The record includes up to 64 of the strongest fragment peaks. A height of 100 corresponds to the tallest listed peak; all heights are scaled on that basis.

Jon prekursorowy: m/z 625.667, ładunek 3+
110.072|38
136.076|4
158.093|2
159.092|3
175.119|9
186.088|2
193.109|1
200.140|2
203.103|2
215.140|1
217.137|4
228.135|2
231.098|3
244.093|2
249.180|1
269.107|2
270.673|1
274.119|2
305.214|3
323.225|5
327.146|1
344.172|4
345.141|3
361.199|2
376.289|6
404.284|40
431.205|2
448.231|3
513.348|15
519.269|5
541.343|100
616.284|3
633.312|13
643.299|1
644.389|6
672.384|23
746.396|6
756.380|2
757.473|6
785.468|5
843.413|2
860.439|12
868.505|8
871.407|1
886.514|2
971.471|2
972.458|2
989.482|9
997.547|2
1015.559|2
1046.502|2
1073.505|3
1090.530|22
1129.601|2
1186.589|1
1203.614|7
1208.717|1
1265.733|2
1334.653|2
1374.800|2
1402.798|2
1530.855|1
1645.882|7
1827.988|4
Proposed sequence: (+304.21)-VHMITENINASWR (firm)
Modified residues: a TMTpro tag on the N-terminus; Formula: C76[13C]7H132N22[15N]2O23S; Theoretical neutral mass: 1873.9793 Da; Explained intensity: 90%; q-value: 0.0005
What each peak is: 110.072 [immonium H], 158.093 [y1-NH3+], 159.092 [immonium W], 175.119 [y1+], 186.088 [int(NA)], 200.140 [int(NI-CO)], 203.103 [int(TE-CO)], 215.140 [int(IT)], 228.135 [int(NI)], 231.098 [int(TE)], 244.093 [int(EN)], 269.107 [int(HM)], 274.119 [int(SW)], 305.214 [whole tag], 344.172 [y2-NH3+], 345.141 [int(TEN)], 361.199 [y2+], 376.289 [a1+], 404.284 [b1+], 431.205 [y3-NH3+], 448.231 [y3+], 513.348 [a2+], 519.269 [y4+], 541.343 [b2+], 616.284 [y5-NH3+], 633.312 [y5+], 644.389 [a3+], 672.384 [b3+], 746.396 [y6+], 757.473 [a4+], 785.468 [b4+], 843.413 [y7-NH3+], 860.439 [y7+], 868.505 [b5-H2O+], 886.514 [b5+], 971.471 [y8-H2O+], 972.458 [y8-NH3+], 989.482 [y8+], 997.547 [b6-H2O+], 1015.559 [b6+], 1073.505 [y9-NH3+], 1090.530 [y9+], 1129.601 [b7+], 1186.589 [y10-NH3+], 1203.614 [y10+], 1334.653 [y11+]

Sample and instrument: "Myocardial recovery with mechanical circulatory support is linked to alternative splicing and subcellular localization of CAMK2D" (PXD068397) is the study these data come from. The sample was taken from Homo sapiens. enzyme=trypsin. Instrument = Q Exactive HF-X. Processing: isotope clusters collapsed and converted to charge 1; other peaks left as measured.